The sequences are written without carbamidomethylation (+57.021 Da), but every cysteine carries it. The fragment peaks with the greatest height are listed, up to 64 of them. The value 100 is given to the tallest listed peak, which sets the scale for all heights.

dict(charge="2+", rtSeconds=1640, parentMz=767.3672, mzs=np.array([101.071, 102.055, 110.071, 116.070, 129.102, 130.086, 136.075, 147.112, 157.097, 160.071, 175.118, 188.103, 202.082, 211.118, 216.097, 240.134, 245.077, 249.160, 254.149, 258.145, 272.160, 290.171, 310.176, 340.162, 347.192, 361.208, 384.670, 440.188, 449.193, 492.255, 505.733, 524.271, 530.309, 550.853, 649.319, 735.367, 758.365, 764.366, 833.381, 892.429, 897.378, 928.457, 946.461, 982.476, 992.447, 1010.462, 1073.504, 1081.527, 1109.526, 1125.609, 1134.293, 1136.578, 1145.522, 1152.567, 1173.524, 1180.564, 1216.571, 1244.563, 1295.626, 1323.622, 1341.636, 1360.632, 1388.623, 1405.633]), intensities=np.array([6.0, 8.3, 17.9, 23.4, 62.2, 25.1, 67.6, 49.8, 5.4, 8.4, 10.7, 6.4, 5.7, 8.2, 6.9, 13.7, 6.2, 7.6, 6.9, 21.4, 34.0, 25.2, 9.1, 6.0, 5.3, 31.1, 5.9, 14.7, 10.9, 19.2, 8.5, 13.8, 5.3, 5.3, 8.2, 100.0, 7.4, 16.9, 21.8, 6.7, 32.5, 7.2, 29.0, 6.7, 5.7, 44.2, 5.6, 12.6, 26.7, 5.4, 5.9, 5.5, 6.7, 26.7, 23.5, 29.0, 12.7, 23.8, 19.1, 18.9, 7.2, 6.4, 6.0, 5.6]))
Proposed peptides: {"AREYM[+15.9949]TELYAE[+14.0157]K": "high"}
Calculated monoisotopic mass: 1532.7181 Da
Matched intensity: 69%
Bond coverage: 6 of 11
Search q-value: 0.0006
Source protein: Fructose-1,6-bisphosphate aldolase, class II (fba, A0A2A6ECV4)
Position in protein: 311-322
Organism: Prevotella intermedia
Observed mass: 1532.720 Da
Order taken from the database: A1-T6
Assignments: 102.055 imm. E | 129.102 y1-18 | 130.086 y1-17 | 136.075 imm. Y | 147.112 y1 | 211.118 b2-17 | 272.160 y2-18 | 290.171 y2 | 340.162 b3-17 | 361.208 y3 | 384.670 b6^2 | 440.188 b7-18^2 | 449.193 b7^2 | 505.733 b8^2 | 524.271 y4 | 735.367 prec-64^2 | 758.365 prec-18^2 | 833.381 b7-64 | 897.378 b7 | 946.461 b8-64 | 992.447 b8-18 | 1010.462 b8 | 1109.526 b9-64 | 1145.522 a9 | 1173.524 b9 | 1180.564 b10-64 | 1216.571 a10 | 1244.563 b10 | 1323.622 b11-64

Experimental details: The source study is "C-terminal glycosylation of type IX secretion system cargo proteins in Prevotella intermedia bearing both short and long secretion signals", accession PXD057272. Sample species: Prevotella intermedia ATCC 25611 = DSM 20706. Recorded for this sample: strain: ATCC 25611; medium: brain-heart infusion and tryptic soy broth with hemin, vitamin K and cysteine; time: 24 h growth. The protease here was trypsin. Data were collected on Orbitrap Fusion Lumos.